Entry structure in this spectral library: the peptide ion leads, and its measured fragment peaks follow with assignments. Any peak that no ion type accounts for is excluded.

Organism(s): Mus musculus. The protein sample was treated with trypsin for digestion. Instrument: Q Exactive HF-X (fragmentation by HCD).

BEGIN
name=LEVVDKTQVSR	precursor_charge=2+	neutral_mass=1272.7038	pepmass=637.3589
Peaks
175.1190: 88 = y1
215.1390: 41 = a2
243.1338: 100 = b2
342.2022: 41 = b3
466.7625: 18 = y8^2
516.2966: 46 = y9^2
572.3187: 17 = y5-18
590.3252: 25 = y5
718.4250: 22 = y6
833.4490: 45 = y7
932.5198: 36 = y8
1031.5834: 21 = y9
END
Estimated probability: 99%

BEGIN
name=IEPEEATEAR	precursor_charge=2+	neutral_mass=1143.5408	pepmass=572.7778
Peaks
84.0450: 4 = E-18 immonium
86.0970: 58 = L/I immonium
102.0553: 9 = E immonium
175.1190: 15 = y1
199.1078: 39 = int(EP-28)
215.1391: 62 = a2
227.1026: 43 = int(EP)
243.1340: 35 = b2
246.1560: 20 = y2
338.1349: 3 = int(EPE-18)
356.1450: 14 = int(EPE)
375.1984: 5 = y3
427.1836: 5 = int(PEEA)
442.7075: 8 = y8-18^2
451.7138: 100 = y8^2
476.2468: 13 = y4
547.2823: 26 = y5
658.3130: 4 = y6-18
676.3250: 50 = y6
787.3604: 5 = y7-18
805.3674: 32 = y7
884.4030: 2 = y8-18
902.4206: 75 = y8
END
Estimated probability: 99%

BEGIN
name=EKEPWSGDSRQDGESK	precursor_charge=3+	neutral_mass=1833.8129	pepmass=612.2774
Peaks
129.1024: 100 = y1-18
130.0866: 21 = y1-17
147.1130: 36 = y1
159.0918: 10 = W immonium
227.1025: 16 = int(EP)
234.1455: 28 = y2
240.1342: 50 = b2-18
258.1438: 16 = b2
284.1391: 14 = int(PW)
369.1772: 25 = b3-18
387.1869: 32 = b3
420.2110: 13 = y4
453.7173: 25 = y8^2
583.2574: 16 = y11^2
724.8245: 75 = y13^2
780.3380: 23 = y14-18^2
906.4235: 6 = y8
1165.5093: 15 = y11
1351.5865: 4 = y12
END
Estimated probability: 99%

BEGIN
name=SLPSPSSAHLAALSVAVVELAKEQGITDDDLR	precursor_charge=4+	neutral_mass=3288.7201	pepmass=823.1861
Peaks
229.1189: 23 = int(VE)
288.2029: 92 = y2
344.1450: 18 = int(DDL)
403.2294: 18 = y3
518.2571: 25 = y4
551.2886: 44 = b6-18
560.2938: 26 = b12^2
734.3287: 47 = y6
737.3811: 31 = y13^2
793.3938: 22 = y14-17^2
851.4358: 60 = y15^2
936.4926: 66 = y17^2
969.1841: 81 = y28^3
1029.5483: 45 = y19^2
1030.5425: 100 = y30^3
1157.1221: 46 = y22^2
1161.5397: 64 = y10
1213.6643: 21 = y23^2
1289.6478: 53 = y11
1360.6697: 35 = y12
1473.7561: 14 = y13
1602.7913: 17 = y14
1701.8572: 10 = y15
END
Estimated probability: 99%

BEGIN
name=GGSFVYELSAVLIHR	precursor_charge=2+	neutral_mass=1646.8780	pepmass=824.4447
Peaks
120.0811: 100 = F immonium
136.0758: 58 = Y immonium
175.1193: 76 = y1
201.1238: 20 = int(LS)
202.0825: 25 = b3
219.1495: 13 = int(FV-28)
247.1446: 15 = int(FV)
312.1802: 22 = y2
321.1559: 24 = a4
331.1392: 26 = b4-18
349.1505: 25 = b4
420.2236: 24 = a5
425.2627: 16 = y3
448.2187: 13 = b5
538.3486: 18 = y4
637.4185: 16 = y5
708.4525: 22 = y6
795.4848: 68 = y7
908.5668: 52 = y8
1037.6156: 47 = y9
1200.6749: 85 = y10
1299.7465: 17 = y11
END
Estimated probability: 99%